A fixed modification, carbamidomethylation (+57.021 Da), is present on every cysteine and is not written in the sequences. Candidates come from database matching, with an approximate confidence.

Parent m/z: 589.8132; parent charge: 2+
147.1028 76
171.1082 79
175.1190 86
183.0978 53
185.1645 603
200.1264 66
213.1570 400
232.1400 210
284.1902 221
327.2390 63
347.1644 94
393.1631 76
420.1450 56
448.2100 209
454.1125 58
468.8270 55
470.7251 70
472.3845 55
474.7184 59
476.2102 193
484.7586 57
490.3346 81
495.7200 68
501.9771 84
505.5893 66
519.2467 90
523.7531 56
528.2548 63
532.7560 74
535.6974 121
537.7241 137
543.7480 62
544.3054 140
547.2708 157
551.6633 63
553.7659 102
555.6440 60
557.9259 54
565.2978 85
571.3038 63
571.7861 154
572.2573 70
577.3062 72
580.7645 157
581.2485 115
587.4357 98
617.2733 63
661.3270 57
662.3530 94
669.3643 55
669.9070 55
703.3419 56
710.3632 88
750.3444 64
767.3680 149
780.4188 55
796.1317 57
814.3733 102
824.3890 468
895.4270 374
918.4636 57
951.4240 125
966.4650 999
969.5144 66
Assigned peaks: {"175.1190": "y1+ +R", "232.1400": "y2+ +G", "347.1644": "y3+ +N(deam)", "448.2100": "y4+ +T", "767.3680": "y7+ +GYV", "824.3890": "y8+ +G", "895.4270": "y9+ +A", "966.4650": "y10+ +A", "213.1570": "b2+ +IV", "750.3444": "y7-NH3+", "185.1645": "a2+"}
Putative peptide: IVAAGGYVTN(deam)GR
Reliability: 98%
Precursor error: +2.3 ppm
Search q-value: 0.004
Protein: protein-serine/threonine phosphatase (TGME49_232340, S8F5Y7)
Taxon: Toxoplasma gondii
Neutral mass: 1177.612 Da
Order not fixed by the main ion series: I1-V2, G6-V8

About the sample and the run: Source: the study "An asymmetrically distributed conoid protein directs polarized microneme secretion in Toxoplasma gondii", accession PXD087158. Species sampled: Toxoplasma gondii ME49. Biotinylated proteins enriched on streptavidin magnetic beads, separated by SDS-PAGE, in-gel reduced, alkylated and trypsin-digested; peptides analysed by LC-MS/MS on Orbitrap Astral and Orbitrap Eclipse. Sample conditions: extract: streptavidin enrichment of biotinylated proteins, in-gel tryptic digest. The digestion used trypsin.